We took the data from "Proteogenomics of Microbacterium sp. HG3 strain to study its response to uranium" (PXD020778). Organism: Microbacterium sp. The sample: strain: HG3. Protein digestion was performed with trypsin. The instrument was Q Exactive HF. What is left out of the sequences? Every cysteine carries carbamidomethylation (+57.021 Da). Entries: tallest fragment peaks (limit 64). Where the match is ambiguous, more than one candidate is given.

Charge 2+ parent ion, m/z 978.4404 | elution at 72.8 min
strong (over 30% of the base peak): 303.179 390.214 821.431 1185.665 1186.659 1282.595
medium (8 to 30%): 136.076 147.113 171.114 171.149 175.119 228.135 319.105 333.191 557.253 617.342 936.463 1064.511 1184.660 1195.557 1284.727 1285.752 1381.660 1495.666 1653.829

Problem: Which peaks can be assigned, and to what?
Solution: 1282.595 y11 | 390.214 y3 | 821.431 y7 | 147.113 y1 | 1195.557 y10 | 1064.511 y9 | 333.191 y2 | 1381.660 y12 | 936.463 y8 | 617.342 y5 | 319.105 int GM[Oxidation]N | 171.114 int LG | 228.135 int NL

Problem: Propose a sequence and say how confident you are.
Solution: AGQGM[Oxidation]NVSMQDGFNLGWK
Estimated probability: 0.99
Lower-ranked matches: n/a

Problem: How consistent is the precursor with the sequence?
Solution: The theoretical m/z is 978.4406, which gives an error of -0.2 ppm.

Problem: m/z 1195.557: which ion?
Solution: m/z 1195.557 is labelled y10, which refers to the last 10 residues (MQDGFNLGWK), charge 1+.

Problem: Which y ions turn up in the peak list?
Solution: y1, y2, y3, y5, y7, y8, y9, y10, y11 and y12.